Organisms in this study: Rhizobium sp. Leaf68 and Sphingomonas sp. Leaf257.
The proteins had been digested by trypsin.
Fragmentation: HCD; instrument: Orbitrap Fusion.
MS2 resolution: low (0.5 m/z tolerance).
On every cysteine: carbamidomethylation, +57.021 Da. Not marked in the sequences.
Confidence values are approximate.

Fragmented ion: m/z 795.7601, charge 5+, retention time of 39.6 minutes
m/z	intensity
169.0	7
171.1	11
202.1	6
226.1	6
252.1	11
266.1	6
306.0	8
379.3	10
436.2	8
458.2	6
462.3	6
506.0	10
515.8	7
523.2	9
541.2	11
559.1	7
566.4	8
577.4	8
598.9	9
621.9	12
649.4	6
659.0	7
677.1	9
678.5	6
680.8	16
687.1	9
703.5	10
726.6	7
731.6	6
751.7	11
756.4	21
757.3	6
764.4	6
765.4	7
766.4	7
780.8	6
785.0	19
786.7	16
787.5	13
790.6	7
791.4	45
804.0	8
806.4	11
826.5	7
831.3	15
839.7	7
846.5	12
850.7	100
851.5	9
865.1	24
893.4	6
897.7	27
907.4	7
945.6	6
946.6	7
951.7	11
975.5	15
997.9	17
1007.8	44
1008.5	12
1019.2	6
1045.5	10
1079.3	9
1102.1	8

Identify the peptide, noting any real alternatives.
  GETSTTPPALPAGSDTPTHYAEPQGHGGETHQSTDDTAR: near certain

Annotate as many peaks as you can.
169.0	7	b2-H2O
171.1	11	none
202.1	6	none
226.1	6	none
252.1	11	none
266.1	6	none
306.0	8	none
379.3	10	none
436.2	8	none
458.2	6	b5-H2O
462.3	6	y4
506.0	10	none
515.8	7	y9++
523.2	9	none
541.2	11	none
559.1	7	none
566.4	8	y10++
577.4	8	y5 or b6
598.9	9	none
621.9	12	none
649.4	6	none
659.0	7	none
677.1	9	none
678.5	6	y6
680.8	16	none
687.1	9	none
703.5	10	none
726.6	7	none
731.6	6	none
751.7	11	none
756.4	21	y14++
757.3	6	none
764.4	6	none
765.4	7	y7
766.4	7	none
780.8	6	none
785.0	19	y15++
786.7	16	none
787.5	13	none
790.6	7	none
791.4	45	none
804.0	8	none
806.4	11	none
826.5	7	none
831.3	15	none
839.7	7	none
846.5	12	none
850.7	100	none
851.5	9	none
865.1	24	y24+++
893.4	6	y8
897.7	27	y17++ or y25-H2O+++
907.4	7	none
945.6	6	none
946.6	7	none
951.7	11	y27+++
975.5	15	y28+++
997.9	17	y19++
1007.8	44	y29+++
1008.5	12	none
1019.2	6	none
1045.5	10	y30+++
1079.3	9	y20++
1102.1	8	none

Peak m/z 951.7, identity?
For m/z 951.7, the assignment is y27+++: the last 27 residues (GSDTPTHYAEPQGHGGETHQSTDDTAR), charge 3+.

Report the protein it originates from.
Catalase (N4G62_00010, A0ABU5LKE7, Sphingomonas sanguinis), residues 14 to 52.

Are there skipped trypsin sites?
None.